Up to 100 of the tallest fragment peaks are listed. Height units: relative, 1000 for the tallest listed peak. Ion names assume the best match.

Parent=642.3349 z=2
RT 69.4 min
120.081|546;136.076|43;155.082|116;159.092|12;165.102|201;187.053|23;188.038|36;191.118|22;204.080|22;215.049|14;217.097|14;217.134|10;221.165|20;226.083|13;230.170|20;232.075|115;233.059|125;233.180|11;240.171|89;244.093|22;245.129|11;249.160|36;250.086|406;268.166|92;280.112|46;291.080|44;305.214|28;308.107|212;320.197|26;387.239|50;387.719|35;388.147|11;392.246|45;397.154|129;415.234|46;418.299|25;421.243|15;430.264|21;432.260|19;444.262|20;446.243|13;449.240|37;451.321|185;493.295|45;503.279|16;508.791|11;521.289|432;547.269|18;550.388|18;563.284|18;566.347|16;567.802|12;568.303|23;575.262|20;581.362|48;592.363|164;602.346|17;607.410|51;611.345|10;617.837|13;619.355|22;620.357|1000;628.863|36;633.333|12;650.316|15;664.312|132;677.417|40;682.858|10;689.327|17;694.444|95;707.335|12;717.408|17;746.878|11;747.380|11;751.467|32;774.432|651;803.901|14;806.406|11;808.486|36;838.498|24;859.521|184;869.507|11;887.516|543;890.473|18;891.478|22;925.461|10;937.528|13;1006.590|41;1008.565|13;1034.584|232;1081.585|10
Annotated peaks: 620.36 b(3) | 774.43 b(5) | 120.08 Imm-F | 887.52 b(6) | 521.29 b(2) | 250.09 y(2) | 1034.58 b(7) | 308.11 internal FC[+57.0215] | 859.52 a(6) | 592.36 a(3) | 664.31 y(6) | 397.15 y(3) | 155.08 internal PG | 232.08 y(2)-H2O | 268.17 internal PGI | 415.23 internal PGIF | 280.11 internal FC[+57.0215]-CO | 392.25 b(1) | 493.30 a(2) | 1006.59 a(7) | 305.21 intact tag | 575.26 internal PGIFC[+57.0215] | 602.35 b(3)-H2O | 717.41 b(4) | 503.28 b(2)-H2O | 633.33 p-H2O++ | 869.51 b(6)-H2O
Best hit: [+304.2071]-SEVPGIFC[+57.0215]A (prob. 99%)
Elemental formula: C51[13C]7H91N11[15N]2O17S | Theoretical neutral mass: 1282.6552 Da | Precursor mass error: +0.0 ppm | Backbone bonds with an ion: 7 of 8 | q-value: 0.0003 | From protein: Methylglutaconyl-CoA hydratase, mitochondrial (Auh, Q9JLZ3) | Location: 106-114 | Observed mass: 1282.655 Da

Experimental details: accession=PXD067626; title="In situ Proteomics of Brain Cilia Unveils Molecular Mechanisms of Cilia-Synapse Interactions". The sample was obtained from Mus musculus. Conditions of this sample: extract: streptavidin-enriched biotinylated proteins; fraction: fraction 5. Proteins were subjected to digestion with trypsin. Acquired with HCD fragmentation.